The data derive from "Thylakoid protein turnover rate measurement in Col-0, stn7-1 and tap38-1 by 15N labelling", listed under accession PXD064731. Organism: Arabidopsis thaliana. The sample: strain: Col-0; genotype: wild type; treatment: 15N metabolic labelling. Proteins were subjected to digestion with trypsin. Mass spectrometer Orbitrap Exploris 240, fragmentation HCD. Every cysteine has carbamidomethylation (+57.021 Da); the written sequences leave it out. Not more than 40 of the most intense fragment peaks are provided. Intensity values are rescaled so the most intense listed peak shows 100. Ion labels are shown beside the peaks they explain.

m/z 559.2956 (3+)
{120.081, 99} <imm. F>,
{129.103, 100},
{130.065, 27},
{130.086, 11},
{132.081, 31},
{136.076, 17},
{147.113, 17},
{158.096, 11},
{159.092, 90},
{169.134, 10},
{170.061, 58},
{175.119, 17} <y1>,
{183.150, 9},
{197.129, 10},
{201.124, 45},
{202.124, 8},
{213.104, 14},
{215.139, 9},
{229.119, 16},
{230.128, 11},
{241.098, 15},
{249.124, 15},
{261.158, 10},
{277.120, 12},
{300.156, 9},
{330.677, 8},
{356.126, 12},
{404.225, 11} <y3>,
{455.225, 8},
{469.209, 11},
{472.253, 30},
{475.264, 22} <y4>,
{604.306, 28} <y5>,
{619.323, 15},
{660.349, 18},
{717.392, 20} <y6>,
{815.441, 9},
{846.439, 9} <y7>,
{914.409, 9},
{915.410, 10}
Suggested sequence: LAEQAVAFELEATQR, high, 90%
Molecular formula: C73H118N20O25; Calculated monoisotopic mass: 1674.8577 Da; Error: +4.3 ppm; Matched intensity: 23%; Bonds covered: 6 of 14; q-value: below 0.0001; Precursor neutral mass: 1674.865 Da